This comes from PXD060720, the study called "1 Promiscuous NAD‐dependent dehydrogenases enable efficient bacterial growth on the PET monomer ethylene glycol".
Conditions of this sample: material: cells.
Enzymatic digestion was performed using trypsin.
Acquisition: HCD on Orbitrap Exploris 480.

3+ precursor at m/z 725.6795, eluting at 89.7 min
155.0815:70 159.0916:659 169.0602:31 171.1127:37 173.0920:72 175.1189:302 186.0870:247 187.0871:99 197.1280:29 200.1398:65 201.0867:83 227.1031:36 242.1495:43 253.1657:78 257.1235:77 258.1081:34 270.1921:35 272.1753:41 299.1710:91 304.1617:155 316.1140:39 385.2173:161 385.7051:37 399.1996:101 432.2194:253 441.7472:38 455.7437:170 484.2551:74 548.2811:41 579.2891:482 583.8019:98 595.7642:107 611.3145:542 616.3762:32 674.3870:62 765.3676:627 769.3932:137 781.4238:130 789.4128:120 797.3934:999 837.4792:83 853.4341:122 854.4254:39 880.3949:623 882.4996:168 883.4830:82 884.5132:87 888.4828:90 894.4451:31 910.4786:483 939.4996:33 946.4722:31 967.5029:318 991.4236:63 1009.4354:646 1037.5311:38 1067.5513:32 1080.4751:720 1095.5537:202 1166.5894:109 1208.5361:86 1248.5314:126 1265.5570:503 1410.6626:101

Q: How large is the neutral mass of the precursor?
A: From (m/z − 1.00728) × 3 we get 2174.017 Da.

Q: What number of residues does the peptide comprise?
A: 17 amino acid residues.

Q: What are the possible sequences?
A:
1) LRDPEWLGQAEDWFQER: 0.99

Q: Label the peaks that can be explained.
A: y1 +R = 175.1189; y2 +E = 304.1617; y3 +Q = 432.2194; y4 +F = 579.2891; y5 +W = 765.3676; y6 +D = 880.3949; y7 +E = 1009.4354; y8 +A = 1080.4751; y9 +Q = 1208.5361; y10 +G = 1265.5570; b2 +LR = 270.1921; b3 +D = 385.2173; b5 +PE = 611.3145; b6 +W = 797.3934; b6^2 = 399.1996; b7 +L = 910.4786; b7^2 = 455.7437; b8 +G = 967.5029; b8^2 = 484.2551; b9 +Q = 1095.5537; b9^2 = 548.2811; b10 +A = 1166.5894; b10^2 = 583.8019; b12 +ED = 1410.6626; y7-H2O = 991.4236; y9-H2O^2 = 595.7642; y10-NH3 = 1248.5314; b2-NH3 = 253.1657; a8 = 939.4996; internal LG = 171.1127; internal AE-CO = 173.0920; internal GQ = 186.0870; internal AE = 201.0867; internal PE = 227.1031; internal GQA = 257.1235; internal QE = 258.1081; internal LGQ = 299.1710; internal AED = 316.1140; immonium W = 159.0916